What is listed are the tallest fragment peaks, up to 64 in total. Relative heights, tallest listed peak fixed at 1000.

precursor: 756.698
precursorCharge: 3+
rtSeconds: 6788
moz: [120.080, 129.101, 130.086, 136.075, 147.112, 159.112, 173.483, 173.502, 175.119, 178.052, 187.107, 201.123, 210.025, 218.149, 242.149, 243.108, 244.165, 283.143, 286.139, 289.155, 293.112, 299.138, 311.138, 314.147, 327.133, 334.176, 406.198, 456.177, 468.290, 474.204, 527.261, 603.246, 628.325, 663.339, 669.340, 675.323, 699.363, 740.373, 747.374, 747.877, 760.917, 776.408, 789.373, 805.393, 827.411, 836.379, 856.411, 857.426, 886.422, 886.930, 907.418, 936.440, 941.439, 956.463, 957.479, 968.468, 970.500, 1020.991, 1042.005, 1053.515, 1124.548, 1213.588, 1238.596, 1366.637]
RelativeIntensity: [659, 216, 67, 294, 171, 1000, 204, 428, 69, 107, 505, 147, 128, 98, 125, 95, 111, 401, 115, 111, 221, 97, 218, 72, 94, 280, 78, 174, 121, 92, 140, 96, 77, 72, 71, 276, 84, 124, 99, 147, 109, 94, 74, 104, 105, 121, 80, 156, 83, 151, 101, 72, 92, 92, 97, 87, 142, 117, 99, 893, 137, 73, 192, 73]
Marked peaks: 120.080 (F immonium), 129.101 (y1-18), 130.086 (y1-17), 136.075 (Y immonium), 147.112 (y1), 159.112 (a2), 187.107 (b2), 201.123 (y2-17), 218.149 (y2), 242.149 (internal IQ), 243.108 (internal QN), 283.143 (internal FY-28), 293.112 (internal YE), 299.138 (internal YY-28), 311.138 (internal FY), 314.147 (internal QNA), 327.133 (internal YY), 334.176 (b3), 406.198 (internal YEI), 456.177 (internal YYE), 468.290 (y4), 474.204 (internal FYY), 527.261 (y9^2+), 603.246 (internal FYYE), 628.325 (y5), 675.323 (y12-17^2+), 699.363 (y6), 740.373 (y13^2+), 827.411 (y7), 886.422 (y15^2+), 886.930 (y15^2+ isotope), 956.463 (y8), 1053.515 (y9), 1124.548 (y10), 1238.596 (y11), 1366.637 (y12)
Ranked matches:
* SVFYYEIQNAPEQAC[+57.0215]HLAK - 99%
Calculated monoisotopic mass: 2267.0681 Da; Explained intensity: 70%; Protein's organism: Mus musculus; Precursor neutral mass: 2267.072 Da; Peptide ends: one end was not made by the enzyme; Order not fixed by the main ion series: S1-V2, Y5-E6, H16-L17

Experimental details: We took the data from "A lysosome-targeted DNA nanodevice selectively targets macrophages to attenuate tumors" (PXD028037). The sample analysed here came from Mus musculus. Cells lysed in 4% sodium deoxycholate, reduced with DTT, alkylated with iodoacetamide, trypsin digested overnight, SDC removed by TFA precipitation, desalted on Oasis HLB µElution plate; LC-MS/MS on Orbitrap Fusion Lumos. The proteins were cleaved with trypsin. Fragmentation was carried out by HCD, with Orbitrap Fusion Lumos as the instrument.